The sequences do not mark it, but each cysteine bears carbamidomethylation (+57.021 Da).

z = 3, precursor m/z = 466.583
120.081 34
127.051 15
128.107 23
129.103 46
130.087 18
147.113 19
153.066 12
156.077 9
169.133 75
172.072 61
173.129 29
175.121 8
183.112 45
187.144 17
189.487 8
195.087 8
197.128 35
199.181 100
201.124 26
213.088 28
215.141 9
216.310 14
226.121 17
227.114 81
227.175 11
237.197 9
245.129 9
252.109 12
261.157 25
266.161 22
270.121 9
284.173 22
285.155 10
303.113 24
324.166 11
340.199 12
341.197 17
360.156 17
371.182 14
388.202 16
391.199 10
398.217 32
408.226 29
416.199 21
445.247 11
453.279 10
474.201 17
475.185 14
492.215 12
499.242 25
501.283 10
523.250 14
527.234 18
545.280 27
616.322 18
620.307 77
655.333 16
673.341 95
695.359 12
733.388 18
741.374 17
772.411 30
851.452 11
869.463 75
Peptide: IIGGGMPVGAFGGHK
Chance of being right: 0.99
Runners-up: n/a
Mods: none; Molecular formula: C63H100N18O16S; Monoisotopic mass: 1396.7285 Da; Explained intensity: 43%; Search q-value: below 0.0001; Source protein: Glutamate-1-semialdehyde 2,1-aminomutase (hemL, B4EUE1); Position in protein: 266-280; Organism: Proteus mirabilis; Precursor neutral mass: 1396.727 Da; Residues the ladder does not order: G3-M6
Peaks accounted for: 147.11 [y1], 284.17 [y2], 341.20 [y3], 398.22 [y4], 545.28 [y5], 616.32 [y6], 673.34 [y7], 772.41 [y8], 869.46 [y9], 227.18 [b2], 129.10 [y1-H2O], 130.09 [y1-NH3], 266.16 [y2-H2O], 324.17 [y3-NH3], 199.18 [a2], 172.07 [GGG internal], 252.11 [GGH internal], 285.16 [IGGG internal], 303.11 [GGGM internal], 120.08 [Imm-F]
Probable second peptide in the scan: VTLPDFNK, 2+, precursor 467.26. Ions: 201.12 [b2], 261.16 [y2], 408.23 [y3], 523.25 [y4], 620.31 [y5], 733.39 [y6]

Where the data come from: Species listed for the study: Candida albicans and Proteus mirabilis HI4320. The sample: strain: HI4320; medium: KBM cell culture medium; treatment: none (unconditioned medium); time: 5 h. The protease here was trypsin. Mass spectrometer used: Q Exactive HF.